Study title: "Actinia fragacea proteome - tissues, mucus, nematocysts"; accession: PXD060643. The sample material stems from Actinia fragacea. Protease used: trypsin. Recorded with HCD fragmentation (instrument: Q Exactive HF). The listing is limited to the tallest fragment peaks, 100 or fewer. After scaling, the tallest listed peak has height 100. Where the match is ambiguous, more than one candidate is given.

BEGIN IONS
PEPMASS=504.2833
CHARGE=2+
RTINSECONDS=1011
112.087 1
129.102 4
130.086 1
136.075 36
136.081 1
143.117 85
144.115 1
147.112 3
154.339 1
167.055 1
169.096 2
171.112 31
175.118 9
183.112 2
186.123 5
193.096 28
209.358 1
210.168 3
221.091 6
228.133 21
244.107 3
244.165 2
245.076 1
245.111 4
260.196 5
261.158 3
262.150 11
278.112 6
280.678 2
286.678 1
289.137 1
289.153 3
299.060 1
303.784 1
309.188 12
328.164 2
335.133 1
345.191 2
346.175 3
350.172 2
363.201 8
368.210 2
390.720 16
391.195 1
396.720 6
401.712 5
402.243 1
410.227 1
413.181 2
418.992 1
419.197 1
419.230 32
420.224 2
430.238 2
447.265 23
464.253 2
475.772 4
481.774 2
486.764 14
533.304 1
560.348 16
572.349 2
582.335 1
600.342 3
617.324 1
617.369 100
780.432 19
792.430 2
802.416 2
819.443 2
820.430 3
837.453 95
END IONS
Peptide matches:
1) GLGYGLK[+57.0215]SR [very likely]
Molecular formula: C44H74N14O13
Protein: DELTA-actitoxin-Afr1a (B9W5G6)
Position in protein: 153-161
Measured neutral mass: 1006.552 Da
Order not shown by the fragments: none
Peak annotations: 112.087 [immonium R-17] | 136.075 [immonium Y] | 143.117 [a_2] | 171.112 [b_2] | 175.118 [y_1] | 193.096 [internal GY-28] | 221.091 [internal GY] | 228.133 [b_3] | 262.150 [y_2] | 278.112 [internal GYG] | 280.678 [y_4^2] | 309.188 [y_5^2] | 363.201 [a_4] | 390.720 [y_6^2] | 391.195 [b_4] | 410.227 [y_7-18^2] | 419.230 [y_7^2] | 430.238 [y_3-17] | 447.265 [y_3] | 475.772 [y_8^2] | 560.348 [y_4] | 600.342 [y_5-17] | 617.369 [y_5] | 780.432 [y_6] | 819.443 [y_7-18] | 820.430 [y_7-17] | 837.453 [y_7]